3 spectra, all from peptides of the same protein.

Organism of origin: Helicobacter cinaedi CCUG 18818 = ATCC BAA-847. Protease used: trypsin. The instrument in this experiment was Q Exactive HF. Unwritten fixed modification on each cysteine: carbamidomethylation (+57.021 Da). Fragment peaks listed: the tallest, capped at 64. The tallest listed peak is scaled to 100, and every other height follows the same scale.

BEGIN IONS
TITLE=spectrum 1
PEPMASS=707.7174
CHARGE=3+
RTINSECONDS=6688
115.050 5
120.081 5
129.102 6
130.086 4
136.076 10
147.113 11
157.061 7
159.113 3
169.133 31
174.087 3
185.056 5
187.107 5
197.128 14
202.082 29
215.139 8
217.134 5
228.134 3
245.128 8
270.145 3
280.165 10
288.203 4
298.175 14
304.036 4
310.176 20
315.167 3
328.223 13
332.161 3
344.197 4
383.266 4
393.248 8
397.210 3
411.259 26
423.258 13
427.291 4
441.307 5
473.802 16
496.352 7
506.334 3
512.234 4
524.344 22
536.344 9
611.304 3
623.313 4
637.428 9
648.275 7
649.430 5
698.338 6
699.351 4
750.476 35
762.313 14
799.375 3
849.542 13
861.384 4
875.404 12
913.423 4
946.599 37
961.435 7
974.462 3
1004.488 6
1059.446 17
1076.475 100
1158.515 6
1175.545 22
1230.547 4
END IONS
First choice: SNLNNRFDDVPVTLIIYK
Confidence: confident
Other possibilities: none close
Labelled peaks: 120.081 -> imm(F), 129.102 -> y1-H2O+, 130.086 -> y1-NH3+, 136.076 -> imm(Y), 147.113 -> y1+, 169.133 -> internal VP-CO, 174.087 -> a2+, 185.056 -> b2-NH3+, 197.128 -> internal VP, 202.082 -> b2+, 215.139 -> internal TL, 228.134 -> internal NL, 280.165 -> internal PVT-H2O, 298.175 -> internal PVT, 310.176 -> y2+, 315.167 -> b3+, 328.223 -> internal TLI, 411.259 -> internal PVTL, 423.258 -> y3+, 427.291 -> internal VTLI, 441.307 -> internal TLII, 473.802 -> y8++, 524.344 -> internal PVTLI, 536.344 -> y4+, 637.428 -> internal PVTLII, 649.430 -> y5+, 699.351 -> b6+, 750.476 -> y6+, 849.542 -> y7+, 946.599 -> y8+, 1059.446 -> b9-NH3+, 1076.475 -> b9+, 1158.515 -> b10-NH3+, 1175.545 -> b10+

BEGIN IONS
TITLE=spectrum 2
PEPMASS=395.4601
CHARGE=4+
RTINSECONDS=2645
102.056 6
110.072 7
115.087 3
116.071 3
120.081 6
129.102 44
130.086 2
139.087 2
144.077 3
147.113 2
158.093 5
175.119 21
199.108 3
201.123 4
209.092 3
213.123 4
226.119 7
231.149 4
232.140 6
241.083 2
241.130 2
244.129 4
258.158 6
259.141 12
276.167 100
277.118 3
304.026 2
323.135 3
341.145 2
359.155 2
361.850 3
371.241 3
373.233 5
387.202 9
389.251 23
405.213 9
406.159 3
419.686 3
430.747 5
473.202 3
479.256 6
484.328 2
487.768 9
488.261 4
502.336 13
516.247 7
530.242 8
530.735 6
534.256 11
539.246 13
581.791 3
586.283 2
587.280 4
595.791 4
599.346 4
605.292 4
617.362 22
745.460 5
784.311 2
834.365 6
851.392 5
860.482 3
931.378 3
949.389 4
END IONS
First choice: KFEEANDKDLITR
Confidence: confident
Other possibilities: none close
Labelled peaks: 102.056 -> imm(E), 120.081 -> imm(F), 158.093 -> y1-NH3+, 175.119 -> y1+, 244.129 -> internal DK, 258.158 -> b2-H2O+, 259.141 -> b2-NH3+, 276.167 -> b2+, 277.118 -> internal FE, 359.155 -> internal DKD, 371.241 -> y3-H2O+, 373.233 -> y6++, 387.202 -> b3-H2O+, 389.251 -> y3+, 405.213 -> b3+, 406.159 -> internal FEE, 430.747 -> y7++, 473.202 -> internal NDKD, 479.256 -> y8-NH3++, 484.328 -> y4-H2O+, 487.768 -> y8++, 502.336 -> y4+, 516.247 -> b4-H2O+, 530.242 -> b9-H2O++, 530.735 -> b9-NH3++, 534.256 -> b4+, 539.246 -> b9++, 587.280 -> b5-H2O+, 595.791 -> b10++, 599.346 -> y5-H2O+, 605.292 -> b5+, 617.362 -> y5+, 745.460 -> y6+, 834.365 -> b7+, 860.482 -> y7+

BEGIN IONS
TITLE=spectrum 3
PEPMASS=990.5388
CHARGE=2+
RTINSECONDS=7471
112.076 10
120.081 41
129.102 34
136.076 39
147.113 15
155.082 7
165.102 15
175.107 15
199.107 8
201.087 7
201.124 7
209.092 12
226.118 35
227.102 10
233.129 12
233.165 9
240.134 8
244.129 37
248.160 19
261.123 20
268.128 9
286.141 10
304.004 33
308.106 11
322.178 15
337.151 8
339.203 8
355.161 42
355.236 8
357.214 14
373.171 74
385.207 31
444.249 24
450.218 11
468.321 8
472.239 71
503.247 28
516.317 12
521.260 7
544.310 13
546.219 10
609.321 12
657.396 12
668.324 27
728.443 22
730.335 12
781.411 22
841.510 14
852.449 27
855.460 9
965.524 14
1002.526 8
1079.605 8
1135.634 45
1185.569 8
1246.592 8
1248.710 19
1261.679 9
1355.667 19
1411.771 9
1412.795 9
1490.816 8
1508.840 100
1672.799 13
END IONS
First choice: DKEVPYIGLLALFASDTK
Confidence: confident
Other possibilities: none close
Labelled peaks: 120.081 -> imm(F), 129.102 -> y1-H2O+, 136.076 -> imm(Y), 147.113 -> y1+, 226.118 -> b2-H2O+, 227.102 -> b2-NH3+, 233.129 -> internal PY-CO, 244.129 -> b2+, 248.160 -> y2+, 261.123 -> internal PY, 339.203 -> internal KEV-H2O, 355.161 -> b3-H2O+, 355.236 -> internal GLLA, 357.214 -> internal KEV, 373.171 -> b3+, 450.218 -> y4+, 472.239 -> b4+, 503.247 -> y5-H2O+, 521.260 -> y5+, 544.310 -> internal PYIGL, 657.396 -> internal PYIGLL, 668.324 -> y6+, 781.411 -> y7+, 852.449 -> y8+, 965.524 -> y9+, 1135.634 -> y11+, 1248.710 -> y12+, 1411.771 -> y13+, 1490.816 -> y14-H2O+, 1508.840 -> y14+

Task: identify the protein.
Type VI secretion lipoprotein (HCBAA847_1600, A0AAI8MNL8).

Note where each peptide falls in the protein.
SNLNNRFDDVPVTLIIYK (31-48), KFEEANDKDLITR (54-66), DKEVPYIGLLALFASDTK (96-113).

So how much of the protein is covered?
Covered: 49 of 151 residues = 32%.